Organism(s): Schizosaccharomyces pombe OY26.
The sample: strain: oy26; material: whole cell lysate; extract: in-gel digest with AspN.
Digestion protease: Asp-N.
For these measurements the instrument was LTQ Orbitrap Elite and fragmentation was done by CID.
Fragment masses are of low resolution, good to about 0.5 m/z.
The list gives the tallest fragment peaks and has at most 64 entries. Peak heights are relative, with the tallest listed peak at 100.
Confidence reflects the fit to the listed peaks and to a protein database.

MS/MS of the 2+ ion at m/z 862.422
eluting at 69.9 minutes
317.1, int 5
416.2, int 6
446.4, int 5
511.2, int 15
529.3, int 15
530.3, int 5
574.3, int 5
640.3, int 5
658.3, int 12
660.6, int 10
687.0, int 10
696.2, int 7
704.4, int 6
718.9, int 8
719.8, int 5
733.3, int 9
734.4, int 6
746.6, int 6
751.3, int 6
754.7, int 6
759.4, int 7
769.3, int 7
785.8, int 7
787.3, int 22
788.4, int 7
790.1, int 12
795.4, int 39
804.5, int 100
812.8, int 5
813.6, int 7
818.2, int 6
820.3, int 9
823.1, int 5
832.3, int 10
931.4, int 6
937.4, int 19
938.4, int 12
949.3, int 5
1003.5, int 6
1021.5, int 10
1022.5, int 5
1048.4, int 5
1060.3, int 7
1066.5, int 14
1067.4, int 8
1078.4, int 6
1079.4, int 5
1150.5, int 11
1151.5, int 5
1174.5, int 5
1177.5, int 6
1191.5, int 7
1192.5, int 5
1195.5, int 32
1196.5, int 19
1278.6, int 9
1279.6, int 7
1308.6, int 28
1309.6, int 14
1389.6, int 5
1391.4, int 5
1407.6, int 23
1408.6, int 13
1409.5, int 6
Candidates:
- DTAKIEESFEQEKAV 0.99
Modified residues: none
Chemical formula: C74H118N18O29
Matched intensity: 52%
Bonds covered: 9 of 14
Protein match: Nascent polypeptide-associated complex subunit alpha (egd2, P87147)
Position in protein: 115-129
Taxon: Schizosaccharomyces pombe
Order not fixed by the main ion series: D1-A3, S8-F9, K13-V15
Labelled peaks: 317.1 y3, 574.3 y5, 937.4 y8, 1066.5 y9, 1195.5 y10, 1308.6 y11, 718.9 y12^2, 416.2 b4, 529.3 b5, 658.3 b6, 787.3 b7, 1021.5 b9, 1150.5 b10, 1278.6 b11, 1407.6 b12, 1048.4 y9-18, 1177.5 y10-18, 511.2 b5-18, 640.3 b6-18, 769.3 b7-18, 1003.5 b9-18, 1389.6 b12-18, 530.3 b5 iso1, 788.4 b7 iso1, 938.4 y8 iso1, 1022.5 b9 iso1, 1067.4 y9 iso1, 1151.5 b10 iso1, 1196.5 y10 iso1, 1279.6 b11 iso1, 1309.6 y11 iso1, 1408.6 b12 iso1